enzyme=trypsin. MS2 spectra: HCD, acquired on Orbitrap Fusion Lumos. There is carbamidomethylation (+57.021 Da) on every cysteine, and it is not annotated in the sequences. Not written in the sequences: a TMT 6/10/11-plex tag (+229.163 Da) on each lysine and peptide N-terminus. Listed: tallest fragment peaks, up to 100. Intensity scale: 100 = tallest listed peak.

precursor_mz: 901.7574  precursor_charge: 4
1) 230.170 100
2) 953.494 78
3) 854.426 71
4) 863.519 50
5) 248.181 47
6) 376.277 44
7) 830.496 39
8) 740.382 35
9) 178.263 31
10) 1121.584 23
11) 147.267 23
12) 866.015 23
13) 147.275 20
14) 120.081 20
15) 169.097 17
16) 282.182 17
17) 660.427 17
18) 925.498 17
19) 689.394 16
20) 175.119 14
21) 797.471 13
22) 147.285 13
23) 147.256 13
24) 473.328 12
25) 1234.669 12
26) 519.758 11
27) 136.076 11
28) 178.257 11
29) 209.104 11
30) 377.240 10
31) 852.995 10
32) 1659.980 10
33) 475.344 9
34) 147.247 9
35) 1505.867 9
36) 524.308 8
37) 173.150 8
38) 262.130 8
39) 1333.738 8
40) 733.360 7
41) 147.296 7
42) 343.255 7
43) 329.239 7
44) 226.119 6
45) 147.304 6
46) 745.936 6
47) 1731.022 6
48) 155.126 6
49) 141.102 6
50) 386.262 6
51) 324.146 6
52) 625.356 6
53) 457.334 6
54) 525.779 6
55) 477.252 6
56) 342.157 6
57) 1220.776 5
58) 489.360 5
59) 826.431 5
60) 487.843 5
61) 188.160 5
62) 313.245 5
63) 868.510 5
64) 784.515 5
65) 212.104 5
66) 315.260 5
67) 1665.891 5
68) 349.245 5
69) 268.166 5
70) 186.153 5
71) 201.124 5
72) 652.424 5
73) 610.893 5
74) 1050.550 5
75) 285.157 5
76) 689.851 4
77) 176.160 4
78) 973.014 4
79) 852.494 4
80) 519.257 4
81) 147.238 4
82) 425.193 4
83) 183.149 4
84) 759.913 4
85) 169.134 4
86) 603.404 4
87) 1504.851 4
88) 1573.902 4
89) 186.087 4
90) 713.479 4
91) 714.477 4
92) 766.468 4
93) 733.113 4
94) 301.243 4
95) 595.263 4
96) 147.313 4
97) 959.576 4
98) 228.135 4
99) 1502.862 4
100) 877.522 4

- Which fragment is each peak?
  376.277 y(1)
489.360 y(2)
652.424 y(3)
766.468 y(4)
863.519 y(5)
1220.776 y(6)
610.893 y(6)++
660.427 y(7)++
1659.980 y(10)
830.496 y(10)++
1731.022 y(11)
866.015 y(11)++
377.240 b(1)
524.308 b(2)
625.356 b(3)
740.382 b(4)
854.426 b(5)
953.494 b(6)
1050.550 b(7)
1121.584 b(8)
1234.669 b(9)
1333.738 b(10)
1665.891 b(13)
973.014 b(16)++
349.245 a(1)
826.431 a(5)
925.498 a(6)
141.102 internal PA-CO
169.097 internal PA
186.087 internal QG
209.104 internal HA
212.104 internal PN
226.119 internal PQ
228.135 internal VQ
268.166 internal VPA
282.182 internal PAL
285.157 internal VQG
342.157 internal GFH
457.334 internal VK
797.471 internal PQDVK
120.081 Imm-F
136.076 Imm-Y
230.170 cleaved tag

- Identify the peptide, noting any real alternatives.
    FFTDNVPALVQGFHAAPQDVKPNYLK, high, 99%

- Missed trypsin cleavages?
  There are none.